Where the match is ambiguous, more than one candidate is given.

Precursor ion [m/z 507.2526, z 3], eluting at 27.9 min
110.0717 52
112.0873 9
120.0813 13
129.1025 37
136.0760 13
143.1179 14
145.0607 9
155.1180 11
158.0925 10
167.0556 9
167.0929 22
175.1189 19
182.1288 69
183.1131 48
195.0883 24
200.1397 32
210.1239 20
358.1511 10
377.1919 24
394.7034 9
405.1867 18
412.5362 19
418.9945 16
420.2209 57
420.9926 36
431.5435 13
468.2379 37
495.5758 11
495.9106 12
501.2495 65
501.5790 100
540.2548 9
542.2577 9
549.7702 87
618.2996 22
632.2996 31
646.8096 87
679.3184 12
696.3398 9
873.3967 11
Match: QVGHYFRPDTGSR (99%)
Mass error: +2.1 ppm
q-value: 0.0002
Measured neutral mass: 1518.736 Da
Stretches of unproven order: P8-D9, T10-S12
Interpreted peaks:
501.5790: p-NH3+++
549.7702: y9++
646.8096: y11++
501.2495: p-H2O+++
420.2209: y4+
110.0717: imm(H)
468.2379: y8++
200.1397: a2+
632.2996: y6+
195.0883: int(GH)
618.2996: y10++
167.0929: int(GH-CO)
210.1239: b2-H2O+
175.1189: y1+
412.5362: y10+++
405.1867: b4-NH3+
431.5435: y11+++
136.0760: imm(Y)
120.0813: imm(F)
158.0925: y1-NH3+
358.1511: int(GHY)
394.7034: y7++
112.0873: imm(R-NH3)
696.3398: y12++
145.0607: int(GS)
542.2577: b9-NH3++

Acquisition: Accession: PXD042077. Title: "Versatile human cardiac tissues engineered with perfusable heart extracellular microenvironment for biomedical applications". The sample originates from Sus scrofa domesticus. Sample conditions: material: decellularized heart extracellular matrix hydrogel. The digestion used trypsin. Acquisition: HCD on Q Exactive HF.